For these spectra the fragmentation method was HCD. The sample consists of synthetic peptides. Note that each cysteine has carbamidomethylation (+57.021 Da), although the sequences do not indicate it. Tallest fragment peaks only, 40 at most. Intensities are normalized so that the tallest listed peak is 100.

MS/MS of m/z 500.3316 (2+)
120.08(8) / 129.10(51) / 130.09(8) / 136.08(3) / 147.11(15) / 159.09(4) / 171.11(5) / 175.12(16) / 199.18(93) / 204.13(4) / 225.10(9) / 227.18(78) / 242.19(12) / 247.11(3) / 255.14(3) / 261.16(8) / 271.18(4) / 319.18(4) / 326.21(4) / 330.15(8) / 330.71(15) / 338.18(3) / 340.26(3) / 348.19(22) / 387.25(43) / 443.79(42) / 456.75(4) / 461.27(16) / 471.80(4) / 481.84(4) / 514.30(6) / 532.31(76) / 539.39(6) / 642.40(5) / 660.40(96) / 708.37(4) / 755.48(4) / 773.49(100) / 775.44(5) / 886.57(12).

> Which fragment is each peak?
m/z 147.11: y1
m/z 204.13: y2
m/z 261.16: y3
m/z 348.19: y4
m/z 461.27: y5
m/z 532.31: y6
m/z 660.40: y7
m/z 330.71: y7++
m/z 773.49: y8
m/z 387.25: y8++
m/z 886.57: y9
m/z 443.79: y9++
m/z 227.18: b2
m/z 340.26: b3
m/z 539.39: b5
m/z 129.10: y1-H2O
m/z 130.09: y1-NH3
m/z 514.30: y6-H2O
m/z 642.40: y7-H2O
m/z 755.48: y8-H2O
m/z 199.18: a2
m/z 242.19: int(IK)

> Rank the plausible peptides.
LLIKALSGGK
Certainty: 99%

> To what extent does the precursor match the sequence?
Theoretical m/z = 500.3317, thus error = -0.2 ppm.

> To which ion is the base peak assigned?
m/z 773.49 represents y8, namely the last 8 residues (IKALSGGK), charge 1+.